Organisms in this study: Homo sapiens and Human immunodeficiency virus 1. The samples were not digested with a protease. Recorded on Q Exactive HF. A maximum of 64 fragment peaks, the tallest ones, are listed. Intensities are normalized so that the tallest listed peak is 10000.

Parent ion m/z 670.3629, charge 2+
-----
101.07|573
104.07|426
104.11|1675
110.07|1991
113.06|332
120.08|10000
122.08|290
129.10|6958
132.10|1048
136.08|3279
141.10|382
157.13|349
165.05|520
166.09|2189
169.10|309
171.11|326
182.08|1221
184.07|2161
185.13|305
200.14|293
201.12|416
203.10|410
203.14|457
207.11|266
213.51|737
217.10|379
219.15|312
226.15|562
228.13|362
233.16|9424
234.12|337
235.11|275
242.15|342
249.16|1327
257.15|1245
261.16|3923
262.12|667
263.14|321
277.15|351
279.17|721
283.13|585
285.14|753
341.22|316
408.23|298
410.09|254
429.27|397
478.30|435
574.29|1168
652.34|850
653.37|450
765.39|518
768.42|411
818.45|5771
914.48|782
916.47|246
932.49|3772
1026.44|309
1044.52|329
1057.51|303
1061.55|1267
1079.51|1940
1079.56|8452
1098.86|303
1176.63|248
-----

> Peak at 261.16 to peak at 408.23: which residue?
The separation is 147.07, consistent with phenylalanine (F) at residue mass 147.07.

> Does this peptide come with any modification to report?
Modifications to report: none.

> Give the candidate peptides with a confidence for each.
1) FIFNPRTGQLF: 99%

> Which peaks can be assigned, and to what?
[(101.07, "imm Q"), (120.08, "imm F"), (166.09, "y1"), (233.16, "a2"), (234.12, "internal FN-CO"), (242.15, "internal QL"), (261.16, "b2"), (262.12, "internal FN"), (279.17, "y2"), (408.23, "b3"), (653.37, "internal PRTGQL"), (818.45, "y7"), (914.48, "y8-H2O"), (916.47, "b8-NH3"), (932.49, "y8"), (1044.52, "b9-NH3"), (1061.55, "b9"), (1079.56, "y9")]